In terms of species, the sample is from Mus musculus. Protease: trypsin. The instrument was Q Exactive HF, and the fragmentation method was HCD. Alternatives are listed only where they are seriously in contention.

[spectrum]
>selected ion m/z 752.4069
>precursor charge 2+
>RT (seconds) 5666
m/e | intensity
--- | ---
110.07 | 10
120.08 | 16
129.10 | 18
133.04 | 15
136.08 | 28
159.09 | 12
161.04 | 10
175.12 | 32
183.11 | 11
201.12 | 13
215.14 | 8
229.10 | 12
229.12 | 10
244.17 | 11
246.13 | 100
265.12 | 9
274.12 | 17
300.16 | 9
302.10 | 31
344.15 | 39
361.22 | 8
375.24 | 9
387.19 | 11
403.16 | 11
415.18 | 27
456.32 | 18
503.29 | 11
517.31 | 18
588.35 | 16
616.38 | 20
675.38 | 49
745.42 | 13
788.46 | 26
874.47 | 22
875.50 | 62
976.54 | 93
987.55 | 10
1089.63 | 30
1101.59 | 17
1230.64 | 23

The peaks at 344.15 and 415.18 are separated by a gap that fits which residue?
The residue matching the gap of 71.03 is alanine (A), residue mass 71.04.

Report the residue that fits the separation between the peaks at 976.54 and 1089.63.
Here the gap is 113.09, a match for leucine or isoleucine (L/I) with its residue mass of 113.08.

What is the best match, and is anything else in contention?
LDDALTSISAGVVSR, secure

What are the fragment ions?
mz,ion
976.54,y10
875.50,y9
675.38,y7
344.15,b3
175.12,y1
302.10,int DDA
1089.63,y11
415.18,b4
788.46,y8
517.31,y5
588.35,y6
201.12,a2
387.19,a4
229.12,b2
300.16,int DAL
215.14,int LT
361.22,y3
Probably co-isolated: C(+57.02)IENLEELQSLR/2 at m/z 752.38, with b2 274.12, y3 375.24, b3 403.16, y4 503.29, y5 616.38, y6 745.42, y7 874.47, y8 987.55, y9 1101.59, y10 1230.64